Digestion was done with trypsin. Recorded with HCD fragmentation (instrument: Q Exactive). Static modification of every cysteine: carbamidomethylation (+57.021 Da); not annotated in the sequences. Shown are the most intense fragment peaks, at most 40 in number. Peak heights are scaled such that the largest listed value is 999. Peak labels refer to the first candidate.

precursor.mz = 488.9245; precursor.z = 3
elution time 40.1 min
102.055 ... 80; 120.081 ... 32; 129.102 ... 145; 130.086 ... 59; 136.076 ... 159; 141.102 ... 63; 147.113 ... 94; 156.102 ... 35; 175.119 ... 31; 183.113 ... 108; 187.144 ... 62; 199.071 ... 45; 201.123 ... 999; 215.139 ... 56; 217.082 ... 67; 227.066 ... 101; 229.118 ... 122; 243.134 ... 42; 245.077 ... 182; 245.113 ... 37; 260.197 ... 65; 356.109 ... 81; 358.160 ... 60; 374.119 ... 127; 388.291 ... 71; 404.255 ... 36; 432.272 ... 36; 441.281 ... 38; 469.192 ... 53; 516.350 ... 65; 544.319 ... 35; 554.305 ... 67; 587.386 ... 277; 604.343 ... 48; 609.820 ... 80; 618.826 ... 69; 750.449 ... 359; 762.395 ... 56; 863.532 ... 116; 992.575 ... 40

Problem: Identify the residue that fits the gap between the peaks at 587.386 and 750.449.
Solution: The spacing comes out at 163.063. That corresponds to tyrosine (Y), residue mass 163.063.

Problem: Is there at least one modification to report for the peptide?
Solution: No, none.

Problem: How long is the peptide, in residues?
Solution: 12 residues.

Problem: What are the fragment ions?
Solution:
147.113  y1 +K
260.197  y2 +L
388.291  y3 +K
516.350  y4 +Q
587.386  y5 +A
750.449  y6 +Y
863.532  y7 +L
432.272  y7 2+
992.575  y8 +E
554.305  y9 2+ +D
618.826  y10 2+ +E
229.118  b2 +DL
358.160  b3 +E
129.102  y1-H2O
130.086  y1-NH3
609.820  y10-H2O 2+
201.123  a2
215.139  internal LE-CO
217.082  internal ED-CO
227.066  internal ED-H2O
243.134  internal LE
245.077  internal ED
356.109  internal EDE-H2O
374.119  internal EDE
441.281  internal AQKL
102.055  imm. E
136.076  imm. Y

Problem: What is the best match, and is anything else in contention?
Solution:
1. DLEDELYAQKLK [99%]

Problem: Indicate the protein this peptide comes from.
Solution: Tropomyosin alpha-3 chain (TPM3, P06753), residues 256 to 267 (other genes whose proteins hold it: 1).

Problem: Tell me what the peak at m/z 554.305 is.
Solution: The ion observed at m/z 554.305 is y9 2+. It represents the last 9 residues (DELYAQKLK), charge 2+.

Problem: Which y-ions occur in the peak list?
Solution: y1, y2, y3, y4, y5, y6, y7, y8, y9 and y10.